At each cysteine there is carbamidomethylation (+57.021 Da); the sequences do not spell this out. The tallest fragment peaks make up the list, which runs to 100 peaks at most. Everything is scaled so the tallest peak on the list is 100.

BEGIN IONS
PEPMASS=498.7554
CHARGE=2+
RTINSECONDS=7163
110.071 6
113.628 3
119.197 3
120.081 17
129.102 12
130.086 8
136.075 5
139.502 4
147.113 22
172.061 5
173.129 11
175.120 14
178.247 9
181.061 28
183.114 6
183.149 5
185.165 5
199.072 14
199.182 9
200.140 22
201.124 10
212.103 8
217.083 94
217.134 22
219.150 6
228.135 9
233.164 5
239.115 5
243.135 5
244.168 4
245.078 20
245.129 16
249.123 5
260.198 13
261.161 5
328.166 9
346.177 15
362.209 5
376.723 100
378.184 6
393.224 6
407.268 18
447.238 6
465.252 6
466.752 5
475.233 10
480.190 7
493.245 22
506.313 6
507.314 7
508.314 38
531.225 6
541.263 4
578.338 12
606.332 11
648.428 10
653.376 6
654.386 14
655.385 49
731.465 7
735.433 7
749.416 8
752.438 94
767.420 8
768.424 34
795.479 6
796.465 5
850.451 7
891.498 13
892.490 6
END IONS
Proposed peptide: DEPFTFLK
Probability correct: 0.99
Chemical formula: C48H69N9O14
Theoretical neutral mass: 995.4964 Da
Precursor mass error: -0.2 ppm
Share of listed intensity explained: 60%
Cleavages seen: 6 of 7
Source protein: tRNA (cytosine(34)-C(5))-methyltransferase (nsun-2, Q9BL15)
Neutral mass: 995.496 Da
Residues whose order the peaks leave open: D1-E2
Fragment ions: 376.72 [y6^2+]; 217.08 [a2]; 752.44 [y6]; 655.39 [y5]; 508.31 [y4]; 147.11 [y1]; 217.13 [internal PF-28]; 493.25 [internal PFTF]; 245.08 [b2]; 407.27 [y3]; 120.08 [imm(F)]; 245.13 [internal PF]; 346.18 [internal PFT]; 260.20 [y2]; 129.10 [y1-18]; 606.33 [internal PFTFL]; 328.17 [internal PFT-18]; 130.09 [y1-17]; 362.21 [internal TFL]; 261.16 [internal FL]; 233.16 [internal FL-28]; 249.12 [internal FT]

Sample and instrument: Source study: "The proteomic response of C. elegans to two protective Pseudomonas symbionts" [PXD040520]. The sample is from Caenorhabditis elegans. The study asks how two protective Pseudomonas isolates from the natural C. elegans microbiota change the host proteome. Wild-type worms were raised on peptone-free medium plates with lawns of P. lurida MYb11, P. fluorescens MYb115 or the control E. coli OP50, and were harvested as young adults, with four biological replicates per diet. Conditions of this sample: material: whole body; genotype: wild type; treatment: Escherichia coli OP50 (control); time: 12 h post L4 (young adult); medium: peptone-free medium plates. Digested with trypsin. Spectra were recorded on Orbitrap Fusion Lumos using HCD fragmentation.